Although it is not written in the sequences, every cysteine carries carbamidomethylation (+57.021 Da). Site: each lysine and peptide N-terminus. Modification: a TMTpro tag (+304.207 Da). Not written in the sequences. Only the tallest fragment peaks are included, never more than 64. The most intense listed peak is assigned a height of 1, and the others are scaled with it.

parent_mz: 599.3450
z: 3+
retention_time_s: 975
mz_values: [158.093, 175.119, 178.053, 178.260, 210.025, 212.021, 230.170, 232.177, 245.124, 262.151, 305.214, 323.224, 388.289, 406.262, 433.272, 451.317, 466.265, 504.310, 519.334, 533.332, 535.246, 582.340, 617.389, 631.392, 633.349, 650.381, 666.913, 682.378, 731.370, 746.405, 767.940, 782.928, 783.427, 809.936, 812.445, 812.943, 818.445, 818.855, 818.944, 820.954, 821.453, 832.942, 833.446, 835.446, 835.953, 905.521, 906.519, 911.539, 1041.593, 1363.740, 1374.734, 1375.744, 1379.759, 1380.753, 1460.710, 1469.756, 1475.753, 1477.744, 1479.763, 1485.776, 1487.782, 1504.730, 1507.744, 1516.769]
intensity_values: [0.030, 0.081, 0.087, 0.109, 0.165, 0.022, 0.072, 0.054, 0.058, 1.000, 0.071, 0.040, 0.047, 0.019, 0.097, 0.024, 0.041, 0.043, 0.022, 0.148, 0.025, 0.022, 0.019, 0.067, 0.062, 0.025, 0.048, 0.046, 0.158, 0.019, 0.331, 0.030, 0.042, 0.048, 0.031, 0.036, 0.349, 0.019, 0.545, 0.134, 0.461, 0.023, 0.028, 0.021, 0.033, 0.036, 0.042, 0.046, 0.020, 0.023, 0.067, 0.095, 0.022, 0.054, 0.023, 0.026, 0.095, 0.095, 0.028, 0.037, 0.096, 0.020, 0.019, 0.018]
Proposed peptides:
* QAEKPVASDSR, 0.99
Modifications: only the fixed ones
Formula: C64[13C]14H132N18[15N]4O25
Monoisotopic mass: 1795.0085 Da
Matched intensity: 40%
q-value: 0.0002
Taxon: Mus musculus
Precursor neutral mass: 1795.013 Da
Matched peaks: 175.12 [y1], 262.15 [y2], 535.25 [y5], 731.37 [y7], 582.34 [y8++], 1363.74 [y10], 682.38 [y10++], 433.27 [b1], 504.31 [b2], 633.35 [b3], 533.33 [b4++], 631.39 [b6++], 666.91 [b7++], 767.94 [b9++], 158.09 [y1-NH3], 245.12 [y2-NH3], 305.21 [whole tag]

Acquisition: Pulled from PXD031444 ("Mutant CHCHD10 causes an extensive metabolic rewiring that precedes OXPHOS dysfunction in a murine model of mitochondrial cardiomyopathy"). Material from Mus musculus was analysed. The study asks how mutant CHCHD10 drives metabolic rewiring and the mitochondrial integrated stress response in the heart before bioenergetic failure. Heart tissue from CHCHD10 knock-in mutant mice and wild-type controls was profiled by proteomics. Recorded for this sample: material: heart. Digestion protease: trypsin. The peptide ions were fragmented by HCD; the mass spectrometer was Orbitrap Fusion Lumos.